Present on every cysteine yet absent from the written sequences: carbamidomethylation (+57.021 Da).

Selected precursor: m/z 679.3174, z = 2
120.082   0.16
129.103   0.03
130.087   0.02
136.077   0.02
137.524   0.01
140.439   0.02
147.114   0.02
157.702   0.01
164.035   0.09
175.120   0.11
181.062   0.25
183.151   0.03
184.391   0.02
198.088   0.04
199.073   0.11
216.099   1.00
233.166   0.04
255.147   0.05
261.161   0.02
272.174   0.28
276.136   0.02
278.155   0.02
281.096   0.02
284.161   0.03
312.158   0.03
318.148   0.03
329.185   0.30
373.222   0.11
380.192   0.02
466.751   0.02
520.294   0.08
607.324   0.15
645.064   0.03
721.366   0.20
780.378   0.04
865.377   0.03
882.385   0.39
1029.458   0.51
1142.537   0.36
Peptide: SQLFCN[Deamidated]SFTPR
Conf.: confident
Molecular formula: C59H88N16O19S | Precursor mass error: +5.2 ppm | Intensity explained: 79% | Cleavages seen: 8 of 10 | Neutral mass: 1356.620 Da | Residues the ladder does not order: S1-Q2, C5-N6
Explained peaks:
  120.082 immonium F
  175.120 y1
  198.088 b2-H2O
  199.073 b2-NH3
  216.099 b2
  233.166 int(LF-CO)
  255.147 y2-NH3
  261.161 int(LF)
  272.174 y2
  312.158 b3-NH3
  329.185 b3
  373.222 y3
  520.294 y4
  607.324 y5
  882.385 y7
  1029.458 y8
  1142.537 y9

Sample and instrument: Organism: Homo sapiens. Cleavage enzyme: trypsin. For these spectra the fragmentation method was HCD.